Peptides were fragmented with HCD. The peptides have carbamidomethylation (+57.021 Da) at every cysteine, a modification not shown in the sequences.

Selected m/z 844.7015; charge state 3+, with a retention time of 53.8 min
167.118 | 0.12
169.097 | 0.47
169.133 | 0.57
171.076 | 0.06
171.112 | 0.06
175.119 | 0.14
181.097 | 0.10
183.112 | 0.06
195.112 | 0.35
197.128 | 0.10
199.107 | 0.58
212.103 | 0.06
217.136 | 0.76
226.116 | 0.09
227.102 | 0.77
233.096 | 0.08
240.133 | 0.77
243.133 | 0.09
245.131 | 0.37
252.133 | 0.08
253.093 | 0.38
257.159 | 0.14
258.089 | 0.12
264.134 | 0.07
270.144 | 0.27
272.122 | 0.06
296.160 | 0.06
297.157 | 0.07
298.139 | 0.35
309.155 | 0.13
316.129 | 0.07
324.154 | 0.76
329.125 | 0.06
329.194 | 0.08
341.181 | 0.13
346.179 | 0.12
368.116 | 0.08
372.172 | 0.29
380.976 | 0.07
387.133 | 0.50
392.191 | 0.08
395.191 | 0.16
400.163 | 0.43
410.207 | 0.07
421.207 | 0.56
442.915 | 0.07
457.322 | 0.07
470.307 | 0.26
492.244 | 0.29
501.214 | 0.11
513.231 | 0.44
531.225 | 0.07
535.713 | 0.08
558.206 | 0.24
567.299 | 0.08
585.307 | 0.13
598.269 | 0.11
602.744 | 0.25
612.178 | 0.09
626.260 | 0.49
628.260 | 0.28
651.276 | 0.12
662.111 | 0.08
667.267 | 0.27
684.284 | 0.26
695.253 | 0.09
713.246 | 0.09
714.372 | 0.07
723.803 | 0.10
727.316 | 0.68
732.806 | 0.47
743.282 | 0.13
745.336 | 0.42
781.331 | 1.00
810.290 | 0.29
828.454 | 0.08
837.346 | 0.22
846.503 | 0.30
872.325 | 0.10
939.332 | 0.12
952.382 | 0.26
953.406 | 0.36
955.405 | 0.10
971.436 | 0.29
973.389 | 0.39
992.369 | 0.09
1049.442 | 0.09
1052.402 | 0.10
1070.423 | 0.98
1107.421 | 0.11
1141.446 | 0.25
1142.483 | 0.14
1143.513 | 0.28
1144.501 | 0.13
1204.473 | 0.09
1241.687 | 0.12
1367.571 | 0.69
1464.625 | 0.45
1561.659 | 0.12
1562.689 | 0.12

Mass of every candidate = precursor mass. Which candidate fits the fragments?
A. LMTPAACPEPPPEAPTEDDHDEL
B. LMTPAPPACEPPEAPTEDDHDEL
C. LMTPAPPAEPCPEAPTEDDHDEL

LMTPAACPEPPPEAPTEDDHDEL, option A. Matching the b and y ions to the spectrum gives 20 for A, 15 for B and 13 for C.

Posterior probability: 0.99
Peaks accounted for:
- y4, 513.231
- y5, 628.260
- y6, 743.282
- y7, 872.325
- y8, 973.389
- y9, 1070.423
- y9++, 535.713
- y10, 1141.446
- y12, 1367.571
- y12++, 684.284
- y13, 1464.625
- y13++, 732.806
- y14, 1561.659
- y14++, 781.331
- y21++, 1144.501
- b2, 245.131
- b3, 346.179
- b6, 585.307
- b7, 745.336
- b9, 971.436
- y2-H2O, 243.133
- y9-H2O, 1052.402
- y13-H2O++, 723.803
- b6-H2O, 567.299
- b7-H2O, 727.316
- b9-H2O, 953.406
- a2, 217.136
- int. PAA, 240.133
- int. TPA-H2O, 252.133
- int. TPA, 270.144
- int. PEA, 298.139
- int. PEP, 324.154
- int. ACP, 329.125
- int. TPAA, 341.181
- int. CPE, 387.133
- int. PPEA, 395.191
- int. PAAC, 400.163
- int. PEPP, 421.207
- int. PPPEA, 492.244
- int. PTEDD, 558.206
- int. PAACPE, 626.260